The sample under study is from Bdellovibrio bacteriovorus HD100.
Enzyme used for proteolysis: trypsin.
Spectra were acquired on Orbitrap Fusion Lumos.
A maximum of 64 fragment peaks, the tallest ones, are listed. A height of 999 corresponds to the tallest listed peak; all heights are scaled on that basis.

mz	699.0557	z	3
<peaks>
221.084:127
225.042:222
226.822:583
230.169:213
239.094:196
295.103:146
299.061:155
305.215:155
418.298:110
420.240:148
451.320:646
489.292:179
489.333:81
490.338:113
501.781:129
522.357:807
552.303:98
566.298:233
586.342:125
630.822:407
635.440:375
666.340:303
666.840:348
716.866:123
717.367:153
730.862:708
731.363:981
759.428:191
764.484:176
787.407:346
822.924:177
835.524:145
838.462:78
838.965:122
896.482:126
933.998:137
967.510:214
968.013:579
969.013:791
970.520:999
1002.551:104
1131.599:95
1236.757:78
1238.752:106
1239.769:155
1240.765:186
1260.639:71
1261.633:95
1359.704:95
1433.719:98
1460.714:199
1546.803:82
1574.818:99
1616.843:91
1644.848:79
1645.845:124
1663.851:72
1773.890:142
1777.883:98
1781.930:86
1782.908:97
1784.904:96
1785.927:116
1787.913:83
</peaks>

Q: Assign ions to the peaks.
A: 731.363: b10++ isotope | 522.357: y2+ | 730.862: b10++ | 451.320: y1+ | 630.822: b8++ | 635.440: y3+ | 666.840: b9++ isotope | 787.407: b11++ | 666.340: b9++ | 566.298: b7++ | 1460.714: b10+ | 759.428: b4-NH3+ | 822.924: b12++ | 764.484: y4+ | 305.215: intact tag | 420.240: b1+ | 835.524: y5+ | 501.781: b6++ | 1645.845: b12+ isotope | 838.965: y12++ isotope | 1002.551: b6+ | 1261.633: b8+ isotope | 1131.599: b7+ | 1616.843: a12+ | 1644.848: b12+ | 838.462: y12++ | 1260.639: b8+

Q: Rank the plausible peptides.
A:
- [TMTpro]-DRLSPEEEAELAK[TMTpro]	0.99